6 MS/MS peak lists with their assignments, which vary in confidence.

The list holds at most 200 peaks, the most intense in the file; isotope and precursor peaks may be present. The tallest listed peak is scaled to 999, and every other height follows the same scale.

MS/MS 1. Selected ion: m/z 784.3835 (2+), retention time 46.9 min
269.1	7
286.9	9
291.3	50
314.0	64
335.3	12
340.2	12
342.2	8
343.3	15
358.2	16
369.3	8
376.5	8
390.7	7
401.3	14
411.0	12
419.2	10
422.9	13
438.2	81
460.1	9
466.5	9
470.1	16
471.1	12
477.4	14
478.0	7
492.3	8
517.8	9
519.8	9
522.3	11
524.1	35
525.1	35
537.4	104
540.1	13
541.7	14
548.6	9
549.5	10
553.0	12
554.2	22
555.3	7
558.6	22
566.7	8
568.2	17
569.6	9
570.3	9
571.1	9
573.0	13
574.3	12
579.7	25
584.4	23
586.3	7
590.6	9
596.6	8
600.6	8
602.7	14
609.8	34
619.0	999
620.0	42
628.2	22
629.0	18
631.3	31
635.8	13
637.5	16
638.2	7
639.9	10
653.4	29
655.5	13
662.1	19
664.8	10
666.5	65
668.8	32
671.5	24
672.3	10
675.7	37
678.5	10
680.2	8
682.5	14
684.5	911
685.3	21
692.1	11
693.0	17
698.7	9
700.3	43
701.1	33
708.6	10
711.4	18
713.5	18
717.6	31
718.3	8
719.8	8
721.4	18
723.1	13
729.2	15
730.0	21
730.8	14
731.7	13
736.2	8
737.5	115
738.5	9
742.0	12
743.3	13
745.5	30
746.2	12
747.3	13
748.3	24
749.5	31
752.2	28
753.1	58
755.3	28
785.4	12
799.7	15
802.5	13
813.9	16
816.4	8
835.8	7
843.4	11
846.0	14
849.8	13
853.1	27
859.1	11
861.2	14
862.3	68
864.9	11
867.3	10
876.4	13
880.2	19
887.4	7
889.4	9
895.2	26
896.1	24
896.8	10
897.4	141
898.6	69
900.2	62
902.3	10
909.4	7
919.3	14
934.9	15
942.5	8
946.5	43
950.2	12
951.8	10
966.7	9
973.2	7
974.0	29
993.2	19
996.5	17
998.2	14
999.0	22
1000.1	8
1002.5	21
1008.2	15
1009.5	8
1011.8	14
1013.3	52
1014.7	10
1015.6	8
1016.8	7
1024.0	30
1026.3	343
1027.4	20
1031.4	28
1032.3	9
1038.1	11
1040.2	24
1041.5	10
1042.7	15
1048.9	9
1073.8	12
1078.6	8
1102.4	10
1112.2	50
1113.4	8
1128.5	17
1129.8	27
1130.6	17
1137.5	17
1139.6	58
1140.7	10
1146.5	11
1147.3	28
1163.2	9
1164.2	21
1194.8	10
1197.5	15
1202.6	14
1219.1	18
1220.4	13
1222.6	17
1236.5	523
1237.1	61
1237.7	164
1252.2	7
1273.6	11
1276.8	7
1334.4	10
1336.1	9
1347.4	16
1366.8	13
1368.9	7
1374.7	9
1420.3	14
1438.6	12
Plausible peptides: unassigned

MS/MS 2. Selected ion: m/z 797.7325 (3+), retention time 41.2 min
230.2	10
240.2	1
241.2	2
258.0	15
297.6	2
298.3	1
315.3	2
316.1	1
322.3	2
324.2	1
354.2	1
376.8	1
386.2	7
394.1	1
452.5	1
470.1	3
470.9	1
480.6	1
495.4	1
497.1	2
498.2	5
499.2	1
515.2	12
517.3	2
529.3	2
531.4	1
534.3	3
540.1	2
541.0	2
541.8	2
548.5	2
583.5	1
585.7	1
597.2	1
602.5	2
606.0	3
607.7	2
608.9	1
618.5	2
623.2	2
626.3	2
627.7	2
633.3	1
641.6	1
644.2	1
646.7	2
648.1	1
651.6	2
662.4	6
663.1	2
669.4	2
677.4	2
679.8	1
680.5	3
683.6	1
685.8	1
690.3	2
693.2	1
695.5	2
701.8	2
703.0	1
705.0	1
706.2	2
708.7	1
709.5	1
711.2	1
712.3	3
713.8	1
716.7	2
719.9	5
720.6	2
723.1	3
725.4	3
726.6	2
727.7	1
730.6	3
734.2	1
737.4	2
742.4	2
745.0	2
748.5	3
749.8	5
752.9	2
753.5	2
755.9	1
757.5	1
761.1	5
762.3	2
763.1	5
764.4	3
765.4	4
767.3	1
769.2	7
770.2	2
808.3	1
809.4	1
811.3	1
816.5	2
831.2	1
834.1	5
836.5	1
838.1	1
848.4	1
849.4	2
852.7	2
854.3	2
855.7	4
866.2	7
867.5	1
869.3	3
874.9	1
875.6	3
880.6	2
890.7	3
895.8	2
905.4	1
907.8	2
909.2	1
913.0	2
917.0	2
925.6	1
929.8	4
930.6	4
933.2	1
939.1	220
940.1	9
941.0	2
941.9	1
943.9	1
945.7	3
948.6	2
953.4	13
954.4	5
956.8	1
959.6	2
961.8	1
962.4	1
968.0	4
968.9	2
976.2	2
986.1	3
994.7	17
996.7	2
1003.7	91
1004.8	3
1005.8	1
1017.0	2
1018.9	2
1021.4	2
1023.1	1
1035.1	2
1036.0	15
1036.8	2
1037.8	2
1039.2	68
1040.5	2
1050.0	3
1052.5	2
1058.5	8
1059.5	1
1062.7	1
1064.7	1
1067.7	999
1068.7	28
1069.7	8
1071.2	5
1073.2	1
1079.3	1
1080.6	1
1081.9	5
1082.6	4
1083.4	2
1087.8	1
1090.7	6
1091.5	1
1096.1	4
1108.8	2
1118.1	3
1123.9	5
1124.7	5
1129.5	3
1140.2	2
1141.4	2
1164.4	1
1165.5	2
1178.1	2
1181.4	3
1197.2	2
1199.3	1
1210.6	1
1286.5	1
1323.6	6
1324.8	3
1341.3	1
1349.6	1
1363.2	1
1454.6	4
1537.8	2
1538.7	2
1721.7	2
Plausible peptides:
1. [Carbamidomethyl]-SLGAEPLEVDLKESGEGQGGYAK - 35%
Ions assigned: 1067.7 is y21++, 939.1 is y18++, 1003.7 is y19++, 1039.2 is y20++

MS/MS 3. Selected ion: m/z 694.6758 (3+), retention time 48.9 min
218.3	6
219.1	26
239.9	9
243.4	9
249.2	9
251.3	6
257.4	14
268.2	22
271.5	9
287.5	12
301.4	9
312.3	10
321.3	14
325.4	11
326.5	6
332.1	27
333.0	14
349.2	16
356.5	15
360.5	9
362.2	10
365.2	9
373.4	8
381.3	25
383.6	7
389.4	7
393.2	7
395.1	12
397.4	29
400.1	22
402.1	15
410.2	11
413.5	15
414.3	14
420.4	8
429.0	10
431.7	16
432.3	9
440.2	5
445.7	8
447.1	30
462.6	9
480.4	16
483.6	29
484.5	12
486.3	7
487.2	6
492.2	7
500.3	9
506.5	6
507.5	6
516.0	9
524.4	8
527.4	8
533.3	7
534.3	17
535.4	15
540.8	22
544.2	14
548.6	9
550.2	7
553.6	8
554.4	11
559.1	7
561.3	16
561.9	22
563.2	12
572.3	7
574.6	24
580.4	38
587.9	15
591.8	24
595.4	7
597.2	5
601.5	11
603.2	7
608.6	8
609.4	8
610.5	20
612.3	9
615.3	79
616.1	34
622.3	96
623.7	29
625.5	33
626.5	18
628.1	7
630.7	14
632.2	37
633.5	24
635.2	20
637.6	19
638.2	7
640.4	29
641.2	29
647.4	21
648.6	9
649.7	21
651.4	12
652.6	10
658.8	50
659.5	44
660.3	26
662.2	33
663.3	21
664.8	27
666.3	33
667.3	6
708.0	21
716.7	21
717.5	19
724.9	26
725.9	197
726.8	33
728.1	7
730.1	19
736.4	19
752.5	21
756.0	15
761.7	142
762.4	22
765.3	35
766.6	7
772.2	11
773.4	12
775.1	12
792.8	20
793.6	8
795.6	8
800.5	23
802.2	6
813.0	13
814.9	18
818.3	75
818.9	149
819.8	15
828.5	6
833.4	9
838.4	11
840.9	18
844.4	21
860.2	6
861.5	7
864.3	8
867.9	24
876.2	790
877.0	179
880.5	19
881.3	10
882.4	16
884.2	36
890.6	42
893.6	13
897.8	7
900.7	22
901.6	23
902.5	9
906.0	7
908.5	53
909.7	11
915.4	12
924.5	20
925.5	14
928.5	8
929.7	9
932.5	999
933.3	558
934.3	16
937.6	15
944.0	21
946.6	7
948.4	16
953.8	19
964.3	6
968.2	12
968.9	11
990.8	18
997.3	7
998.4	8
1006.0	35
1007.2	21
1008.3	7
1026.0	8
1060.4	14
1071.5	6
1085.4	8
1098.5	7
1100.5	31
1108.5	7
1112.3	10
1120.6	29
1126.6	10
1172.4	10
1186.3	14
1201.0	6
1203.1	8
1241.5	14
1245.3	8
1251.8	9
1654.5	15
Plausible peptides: unassigned

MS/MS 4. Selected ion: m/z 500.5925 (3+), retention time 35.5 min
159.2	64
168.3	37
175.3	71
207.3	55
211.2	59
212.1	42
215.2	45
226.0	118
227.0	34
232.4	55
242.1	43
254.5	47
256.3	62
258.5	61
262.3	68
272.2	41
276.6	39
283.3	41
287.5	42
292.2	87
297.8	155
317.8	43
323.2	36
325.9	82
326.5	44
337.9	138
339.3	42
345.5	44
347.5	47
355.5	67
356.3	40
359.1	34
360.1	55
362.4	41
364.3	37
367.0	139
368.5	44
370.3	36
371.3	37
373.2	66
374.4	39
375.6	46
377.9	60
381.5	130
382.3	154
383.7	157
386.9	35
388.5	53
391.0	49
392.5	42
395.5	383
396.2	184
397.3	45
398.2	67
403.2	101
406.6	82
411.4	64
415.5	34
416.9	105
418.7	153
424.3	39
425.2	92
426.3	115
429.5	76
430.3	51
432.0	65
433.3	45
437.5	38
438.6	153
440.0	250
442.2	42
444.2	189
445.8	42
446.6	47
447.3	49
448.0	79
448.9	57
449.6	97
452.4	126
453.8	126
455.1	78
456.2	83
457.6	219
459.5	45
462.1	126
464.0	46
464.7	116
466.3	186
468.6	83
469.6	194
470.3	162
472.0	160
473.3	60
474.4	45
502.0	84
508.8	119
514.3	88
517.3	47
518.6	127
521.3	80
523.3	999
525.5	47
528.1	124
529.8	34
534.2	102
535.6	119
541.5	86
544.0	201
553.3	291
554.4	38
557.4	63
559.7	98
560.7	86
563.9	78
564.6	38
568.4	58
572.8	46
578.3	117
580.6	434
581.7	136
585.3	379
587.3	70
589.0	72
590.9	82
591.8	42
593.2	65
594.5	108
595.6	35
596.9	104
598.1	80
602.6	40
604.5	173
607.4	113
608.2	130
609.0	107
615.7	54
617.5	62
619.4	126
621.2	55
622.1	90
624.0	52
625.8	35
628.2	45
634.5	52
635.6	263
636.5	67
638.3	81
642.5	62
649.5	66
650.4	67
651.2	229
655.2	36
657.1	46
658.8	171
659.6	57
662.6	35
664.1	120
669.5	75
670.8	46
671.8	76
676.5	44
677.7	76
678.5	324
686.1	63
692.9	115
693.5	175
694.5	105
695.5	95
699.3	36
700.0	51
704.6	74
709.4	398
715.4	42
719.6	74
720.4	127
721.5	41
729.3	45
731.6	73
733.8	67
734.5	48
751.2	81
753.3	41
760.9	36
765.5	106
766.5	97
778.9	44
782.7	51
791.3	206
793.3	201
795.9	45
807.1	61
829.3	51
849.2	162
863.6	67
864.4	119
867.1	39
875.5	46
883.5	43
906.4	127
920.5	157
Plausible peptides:
1. IAH[Carbamidomethyl]VELADAGQYR - 35%
2. IAHVE[Carbamidomethyl]LADAGQYR - 20%
3. [Carbamidomethyl]-IAHVELADAGQYR - 20%
These differ only in where the modification sits.
Ions assigned for the first candidate: 523.3 is y4, 709.4 is y6, 466.3 is y3, 906.4 is b8, 720.4 is b6, 453.8 is b8++, 607.4 is b5, 594.5 is y5, 721.5 is b6 13C, 595.6 is y5 13C

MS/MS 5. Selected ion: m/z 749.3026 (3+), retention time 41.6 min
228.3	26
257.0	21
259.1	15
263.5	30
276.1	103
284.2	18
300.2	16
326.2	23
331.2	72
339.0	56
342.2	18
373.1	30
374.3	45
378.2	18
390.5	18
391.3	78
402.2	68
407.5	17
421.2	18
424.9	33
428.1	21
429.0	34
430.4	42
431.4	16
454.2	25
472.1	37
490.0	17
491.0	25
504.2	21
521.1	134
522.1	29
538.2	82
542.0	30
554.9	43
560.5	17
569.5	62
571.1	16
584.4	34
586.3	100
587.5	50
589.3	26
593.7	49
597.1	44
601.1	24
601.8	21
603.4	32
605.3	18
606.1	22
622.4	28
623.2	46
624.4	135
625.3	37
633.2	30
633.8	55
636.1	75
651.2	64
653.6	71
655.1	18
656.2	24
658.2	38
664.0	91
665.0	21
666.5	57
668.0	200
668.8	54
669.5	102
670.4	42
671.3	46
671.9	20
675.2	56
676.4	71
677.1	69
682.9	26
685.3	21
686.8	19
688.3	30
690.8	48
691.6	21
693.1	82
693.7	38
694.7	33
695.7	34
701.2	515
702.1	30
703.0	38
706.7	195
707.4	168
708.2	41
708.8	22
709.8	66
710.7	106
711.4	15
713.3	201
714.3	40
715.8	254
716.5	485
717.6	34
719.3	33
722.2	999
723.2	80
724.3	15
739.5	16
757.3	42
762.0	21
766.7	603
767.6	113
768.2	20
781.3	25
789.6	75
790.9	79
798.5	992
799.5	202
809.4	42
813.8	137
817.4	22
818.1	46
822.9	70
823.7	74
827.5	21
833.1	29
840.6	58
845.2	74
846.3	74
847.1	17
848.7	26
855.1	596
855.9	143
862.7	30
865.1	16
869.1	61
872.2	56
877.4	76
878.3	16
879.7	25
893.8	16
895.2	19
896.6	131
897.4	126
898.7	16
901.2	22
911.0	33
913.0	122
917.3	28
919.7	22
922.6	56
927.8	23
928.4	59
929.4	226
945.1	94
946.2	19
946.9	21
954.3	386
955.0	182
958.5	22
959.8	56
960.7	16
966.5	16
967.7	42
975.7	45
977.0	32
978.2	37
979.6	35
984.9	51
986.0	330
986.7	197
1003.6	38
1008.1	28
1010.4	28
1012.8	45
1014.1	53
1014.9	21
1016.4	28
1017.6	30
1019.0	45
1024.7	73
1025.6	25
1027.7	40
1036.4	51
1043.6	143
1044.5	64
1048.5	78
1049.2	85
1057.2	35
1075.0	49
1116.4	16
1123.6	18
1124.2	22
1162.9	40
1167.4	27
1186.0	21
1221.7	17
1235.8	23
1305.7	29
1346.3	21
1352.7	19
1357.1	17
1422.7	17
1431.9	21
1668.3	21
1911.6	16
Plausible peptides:
1. C[Carbamidomethyl]DDM[Oxidation]LTC[Carbamidomethyl]YM[Dioxidation]FHMYVGVR - 75%
2. C[Carbamidomethyl]DDM[Oxidation]LTC[Carbamidomethyl]YMFHM[Dioxidation]YVGVR - 15%
These differ only in where the modification sits.
Protein: Ryanodine receptor 2 (Ryr2, E9Q401)
Residues: 4805-4821
Ions assigned for the first candidate: 798.5 is y12++, 855.1 is y13++, 986.0 is y15++, 668.0 is y10++, 986.7 is b15++, 707.4 is y6-NH3, 1043.6 is y16++, 521.1 is b4-NH3, 276.1 is b2, 586.3 is y9++, 693.1 is b10++, 538.2 is b4 or b8++, 331.2 is y3, 651.2 is b5, 522.1 is b4-NH3 13C

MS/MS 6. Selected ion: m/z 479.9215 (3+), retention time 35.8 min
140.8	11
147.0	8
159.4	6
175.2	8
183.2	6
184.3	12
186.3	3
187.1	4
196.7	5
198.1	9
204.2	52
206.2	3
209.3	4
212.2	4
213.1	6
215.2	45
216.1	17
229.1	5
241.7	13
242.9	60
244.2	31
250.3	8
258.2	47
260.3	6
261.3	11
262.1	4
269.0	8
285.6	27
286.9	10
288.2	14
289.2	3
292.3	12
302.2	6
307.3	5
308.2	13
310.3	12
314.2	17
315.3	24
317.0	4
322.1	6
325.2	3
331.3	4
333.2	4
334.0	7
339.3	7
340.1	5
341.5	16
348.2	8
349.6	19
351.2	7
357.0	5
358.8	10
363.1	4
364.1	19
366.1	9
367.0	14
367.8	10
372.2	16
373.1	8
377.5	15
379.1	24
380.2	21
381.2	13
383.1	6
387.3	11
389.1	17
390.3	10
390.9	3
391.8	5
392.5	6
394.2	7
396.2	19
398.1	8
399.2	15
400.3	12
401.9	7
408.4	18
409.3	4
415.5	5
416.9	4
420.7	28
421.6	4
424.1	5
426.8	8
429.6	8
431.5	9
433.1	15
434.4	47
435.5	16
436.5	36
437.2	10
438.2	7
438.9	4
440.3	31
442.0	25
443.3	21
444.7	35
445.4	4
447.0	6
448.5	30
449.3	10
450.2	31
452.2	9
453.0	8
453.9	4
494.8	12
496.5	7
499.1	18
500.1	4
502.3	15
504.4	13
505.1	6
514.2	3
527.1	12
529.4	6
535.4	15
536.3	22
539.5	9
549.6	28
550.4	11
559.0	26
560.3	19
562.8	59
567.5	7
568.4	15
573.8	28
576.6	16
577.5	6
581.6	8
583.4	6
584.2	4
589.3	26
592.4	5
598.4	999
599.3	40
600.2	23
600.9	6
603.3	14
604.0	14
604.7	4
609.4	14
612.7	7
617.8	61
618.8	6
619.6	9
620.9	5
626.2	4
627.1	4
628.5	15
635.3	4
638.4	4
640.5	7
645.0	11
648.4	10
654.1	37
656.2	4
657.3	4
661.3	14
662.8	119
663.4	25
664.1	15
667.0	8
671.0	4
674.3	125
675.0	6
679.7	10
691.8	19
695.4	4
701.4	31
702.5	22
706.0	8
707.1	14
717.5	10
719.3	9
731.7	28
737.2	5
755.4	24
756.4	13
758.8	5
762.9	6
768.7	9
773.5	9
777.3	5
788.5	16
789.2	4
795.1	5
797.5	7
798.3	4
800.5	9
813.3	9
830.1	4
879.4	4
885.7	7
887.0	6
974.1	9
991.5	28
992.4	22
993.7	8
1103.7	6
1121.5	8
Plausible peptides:
1. IEAAC[Propionamide]FATIKDGK - 90%
Error: +6.5 ppm
Explained intensity: 37%
Protein: Isocitrate dehydrogenase [NAD] subunit alpha, mitochondrial (Idh3a, Q9D6R2)
Residues: 327-339
Order taken from the database: A4-I9, K10-D11, G12-K13
Ions assigned: 598.4 is y11++, 662.8 is y12++, 617.8 is b11++, 242.9 is b2, 562.8 is y10++, 204.2 is y2, 991.5 is b9, 992.4 is b9 13C

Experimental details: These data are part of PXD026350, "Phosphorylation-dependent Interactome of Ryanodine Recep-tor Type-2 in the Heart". Organism of origin: Mus musculus. The study maps proteins that bind the cardiac ryanodine receptor RyR2 in mouse ventricles and asks how phosphorylation at serine 2814 changes these interactions. Wild-type ventricular lysates were pulled down with anti-RyR2 antibody, IgG isotype control or beads only. Parallel anti-RyR2 pull-downs were done from wild-type, S2814A (non-phosphorylatable) and S2814D (phosphomimetic) knock-in mice. Experimental condition: material: heart ventricle lysate. Digestion enzyme: trypsin. The fragmentation method was CID, and the measurements were made on LTQ Orbitrap Discovery. Fragment tolerance: 0.5 m/z.